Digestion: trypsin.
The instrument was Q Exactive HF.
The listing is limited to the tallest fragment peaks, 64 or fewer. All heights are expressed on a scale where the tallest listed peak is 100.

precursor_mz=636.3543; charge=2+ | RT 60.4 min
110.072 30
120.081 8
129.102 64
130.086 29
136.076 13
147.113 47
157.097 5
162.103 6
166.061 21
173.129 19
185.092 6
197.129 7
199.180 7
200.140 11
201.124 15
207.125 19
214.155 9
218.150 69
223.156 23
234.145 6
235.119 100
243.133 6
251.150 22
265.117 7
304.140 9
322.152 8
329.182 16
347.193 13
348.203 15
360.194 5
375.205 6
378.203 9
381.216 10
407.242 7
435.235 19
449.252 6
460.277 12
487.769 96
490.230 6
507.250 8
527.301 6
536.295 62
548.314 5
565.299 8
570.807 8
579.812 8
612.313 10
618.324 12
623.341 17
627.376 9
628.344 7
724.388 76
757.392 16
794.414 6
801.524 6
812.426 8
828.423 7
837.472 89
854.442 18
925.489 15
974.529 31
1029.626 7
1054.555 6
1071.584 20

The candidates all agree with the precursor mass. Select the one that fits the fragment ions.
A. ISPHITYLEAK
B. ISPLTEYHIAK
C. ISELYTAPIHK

The answer is A, ISPHITYLEAK.

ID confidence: 0.99
Fragment assignments: 110.072 immonium H; 129.102 y1-18; 130.086 y1-17; 136.076 immonium Y; 147.113 y1; 157.097 int. SP-28; 173.129 a2; 185.092 int. SP; 200.140 y2-18; 201.124 b2; 207.125 int. PH-28; 218.150 y2; 223.156 int. HI-28; 235.119 int. PH; 243.133 int. LE; 251.150 int. HI; 265.117 int. TY; 304.140 int. SPH-18; 322.152 int. SPH; 329.182 y3-18; 347.193 y3; 348.203 int. PHI; 360.194 int. ITY-18; 378.203 int. ITY; 407.242 a4; 435.235 b4; 449.252 int. PHIT; 460.277 y4; 487.769 y8^2; 536.295 y9^2; 548.314 b5; 570.807 y10-18^2; 579.812 y10^2; 612.313 int. PHITY; 623.341 y5; 724.388 y6; 794.414 b7-18; 812.426 b7; 837.472 y7; 974.529 y8; 1054.555 b9; 1071.584 y9